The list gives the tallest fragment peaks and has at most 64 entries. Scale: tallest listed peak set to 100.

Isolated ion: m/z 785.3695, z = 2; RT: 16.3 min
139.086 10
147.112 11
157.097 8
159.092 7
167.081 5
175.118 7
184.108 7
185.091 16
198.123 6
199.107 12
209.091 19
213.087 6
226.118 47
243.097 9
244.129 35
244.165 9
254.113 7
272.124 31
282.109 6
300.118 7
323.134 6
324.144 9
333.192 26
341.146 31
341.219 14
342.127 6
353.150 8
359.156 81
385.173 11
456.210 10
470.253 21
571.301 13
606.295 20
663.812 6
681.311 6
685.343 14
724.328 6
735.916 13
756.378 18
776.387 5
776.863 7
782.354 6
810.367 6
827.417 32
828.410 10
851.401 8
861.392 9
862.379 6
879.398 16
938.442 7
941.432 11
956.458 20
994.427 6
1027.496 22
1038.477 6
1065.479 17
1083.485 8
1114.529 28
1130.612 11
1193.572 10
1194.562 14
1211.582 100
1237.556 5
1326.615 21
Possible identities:
1. DKDPSAEAANTHWK (confidence 99%)
PTMs: none; Share of listed intensity explained: 74%; Bond coverage: 12 of 13; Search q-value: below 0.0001; Organism: Mus musculus; Measured neutral mass: 1568.724 Da; Order taken from the database: D1-K2
Ion assignments: 147.11 is y1, 157.10 is int. PS-CO, 159.09 is imm(W), 167.08 is int. PS-H2O, 185.09 is int. PS, 213.09 is int. DP, 226.12 is b2-H2O, 244.13 is b2, 254.11 is int. AEA-H2O, 272.12 is int. AEA, 282.11 is int. DPS-H2O, 300.12 is int. DPS, 324.14 is int. HW, 333.19 is y2, 341.15 is b3-H2O, 342.13 is b3-NH3, 359.16 is b3, 385.17 is int. PSAE, 456.21 is b4, 470.25 is y3, 571.30 is y4, 606.30 is y11²⁺, 663.81 is y12²⁺, 685.34 is y5, 756.38 is y6, 776.86 is precursor-NH3²⁺, 827.42 is y7, 938.44 is y8-H2O, 956.46 is y8, 1027.50 is y9, 1114.53 is y10, 1193.57 is y11-H2O, 1194.56 is y11-NH3, 1211.58 is y11, 1237.56 is b12, 1326.62 is y12

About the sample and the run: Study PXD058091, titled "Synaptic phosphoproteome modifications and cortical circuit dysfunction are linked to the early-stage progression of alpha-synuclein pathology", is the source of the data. The sample analysed here came from Mus musculus. Recorded for this sample: strain: C57; material: sensorimotor cortex homogenate; treatment: alpha-synuclein preformed fibrils; time: 3 months post-injection; extract: phosphopeptide enrichment (PolyMAC). Digested with trypsin. Fragment spectra were generated by HCD and measured on Orbitrap Fusion Lumos.